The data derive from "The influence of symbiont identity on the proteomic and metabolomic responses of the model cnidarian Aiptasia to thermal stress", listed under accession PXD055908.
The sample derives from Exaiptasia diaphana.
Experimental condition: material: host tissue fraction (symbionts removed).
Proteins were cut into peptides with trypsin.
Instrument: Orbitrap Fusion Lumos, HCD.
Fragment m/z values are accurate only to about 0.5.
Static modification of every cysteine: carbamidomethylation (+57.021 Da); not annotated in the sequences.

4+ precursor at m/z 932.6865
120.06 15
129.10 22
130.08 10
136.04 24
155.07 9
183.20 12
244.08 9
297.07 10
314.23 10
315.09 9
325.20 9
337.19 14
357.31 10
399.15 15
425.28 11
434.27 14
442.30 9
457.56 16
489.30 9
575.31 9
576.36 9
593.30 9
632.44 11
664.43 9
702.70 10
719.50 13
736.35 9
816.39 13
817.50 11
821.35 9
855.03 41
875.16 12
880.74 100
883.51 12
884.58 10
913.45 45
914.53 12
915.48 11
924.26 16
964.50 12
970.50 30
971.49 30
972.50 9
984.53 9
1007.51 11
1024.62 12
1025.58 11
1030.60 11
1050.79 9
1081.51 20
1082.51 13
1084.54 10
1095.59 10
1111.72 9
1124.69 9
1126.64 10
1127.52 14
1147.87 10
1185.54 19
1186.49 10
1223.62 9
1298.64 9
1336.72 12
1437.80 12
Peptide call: AFKLDSPYGDELPSKGFDPGEDTYQGPPDDAASLK - 90%
PTMs: none | Theoretical neutral mass: 3726.7213 Da | Error: -1.2 ppm | Bonds covered: 9 of 34 | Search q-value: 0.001 | Residues whose order the peaks leave open: A1-D5, S6-E11, P13-D18, P19-Q25, A31-K35
Identified fragments:
  489.30 y5
  719.50 y7
  816.39 y8
  913.45 y9
  970.50 y10
  880.74 y17 2+
  575.31 b5
  1223.62 b11
  1336.72 b12
  984.53 b18 2+
  129.10 y1-H2O
  1081.51 y11-NH3
  442.30 b4-H2O
  120.06 immonium F
  136.04 immonium Y
  914.53 y9 13C
  1082.51 y11-NH3 13C